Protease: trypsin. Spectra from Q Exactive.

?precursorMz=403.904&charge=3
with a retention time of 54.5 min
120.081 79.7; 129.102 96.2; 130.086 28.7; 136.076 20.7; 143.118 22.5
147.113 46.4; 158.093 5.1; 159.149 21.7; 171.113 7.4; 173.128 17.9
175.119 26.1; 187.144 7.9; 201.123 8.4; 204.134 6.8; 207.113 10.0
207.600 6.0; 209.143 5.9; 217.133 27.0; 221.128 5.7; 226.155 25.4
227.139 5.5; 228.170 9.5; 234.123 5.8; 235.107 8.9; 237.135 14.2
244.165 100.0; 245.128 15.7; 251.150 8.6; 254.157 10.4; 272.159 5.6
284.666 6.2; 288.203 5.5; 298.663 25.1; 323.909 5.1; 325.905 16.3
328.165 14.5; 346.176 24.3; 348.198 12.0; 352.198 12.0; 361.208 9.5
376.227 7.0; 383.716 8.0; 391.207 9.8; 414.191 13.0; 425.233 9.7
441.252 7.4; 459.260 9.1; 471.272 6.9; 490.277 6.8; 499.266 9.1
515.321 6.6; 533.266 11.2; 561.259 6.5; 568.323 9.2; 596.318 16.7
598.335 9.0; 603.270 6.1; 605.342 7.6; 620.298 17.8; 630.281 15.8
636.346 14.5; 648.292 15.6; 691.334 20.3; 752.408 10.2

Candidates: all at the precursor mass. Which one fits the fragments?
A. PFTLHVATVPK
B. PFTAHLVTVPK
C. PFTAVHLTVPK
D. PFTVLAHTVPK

The answer is A, PFTLHVATVPK. b and y ions matched in the spectrum: 11 for A, 5 for B, 5 for C and 5 for D.

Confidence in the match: 0.99
Marked peaks:
| m/z | ion |
|---|---|
| 120.081 | immonium F |
| 129.102 | y1-H2O |
| 130.086 | y1-NH3 |
| 143.118 | VA-CO internal |
| 147.113 | y1 |
| 171.113 | VA internal |
| 173.128 | TV-CO internal |
| 201.123 | TV internal |
| 217.133 | a2 |
| 226.155 | y2-H2O |
| 227.139 | y2-NH3 |
| 237.135 | HV internal |
| 244.165 | y2 |
| 245.128 | b2 |
| 251.150 | LH internal |
| 272.159 | VAT internal |
| 298.663 | b5^2+ |
| 328.165 | b3-H2O |
| 346.176 | b3 |
| 348.198 | b6^2+ |
| 352.198 | TLH internal |
| 376.227 | y7^2+ |
| 383.716 | b7^2+ |
| 425.233 | b8-H2O^2+ |
| 441.252 | b4-H2O |
| 459.260 | b4 |
| 499.266 | FTLH internal |
| 515.321 | y5 |
| 568.323 | a5 |
| 596.318 | b5 |